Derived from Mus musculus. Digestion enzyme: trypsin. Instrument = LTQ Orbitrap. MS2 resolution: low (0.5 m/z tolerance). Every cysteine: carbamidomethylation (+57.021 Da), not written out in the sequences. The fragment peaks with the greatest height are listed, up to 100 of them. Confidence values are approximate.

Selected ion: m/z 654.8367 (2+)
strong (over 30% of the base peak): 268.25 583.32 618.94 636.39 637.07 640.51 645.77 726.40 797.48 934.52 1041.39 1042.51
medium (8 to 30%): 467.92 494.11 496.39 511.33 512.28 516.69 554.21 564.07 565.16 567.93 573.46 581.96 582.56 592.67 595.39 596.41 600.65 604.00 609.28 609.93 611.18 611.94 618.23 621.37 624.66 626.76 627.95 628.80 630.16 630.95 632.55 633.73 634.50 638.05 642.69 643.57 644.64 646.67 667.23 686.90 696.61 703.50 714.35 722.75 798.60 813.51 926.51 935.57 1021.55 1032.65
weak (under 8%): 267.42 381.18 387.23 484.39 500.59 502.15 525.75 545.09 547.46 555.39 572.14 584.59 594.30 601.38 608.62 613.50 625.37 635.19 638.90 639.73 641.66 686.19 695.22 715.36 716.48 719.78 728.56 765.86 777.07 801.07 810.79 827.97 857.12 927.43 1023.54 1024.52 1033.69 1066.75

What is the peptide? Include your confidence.
- SSLSHAMVIDSR[Label:13C(6)] (prob. 99%)

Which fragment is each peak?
{"268.25": "y2+", "467.92": "y8++", "496.39": "y4+", "511.33": "y9++", "512.28": "b5+", "567.93": "y10++", "583.32": "b6+", "595.39": "y5+", "596.41": "y5+ iso1", "645.77": "parent-H2O++", "714.35": "b7+", "715.36": "b7+ iso1", "726.40": "y6+", "797.48": "y7+", "798.60": "y7+ iso1", "813.51": "b8+", "926.51": "b9+", "927.43": "b9+ iso1", "934.52": "y8+", "935.57": "y8+ iso1", "1021.55": "y9+", "1023.54": "b10-H2O+"}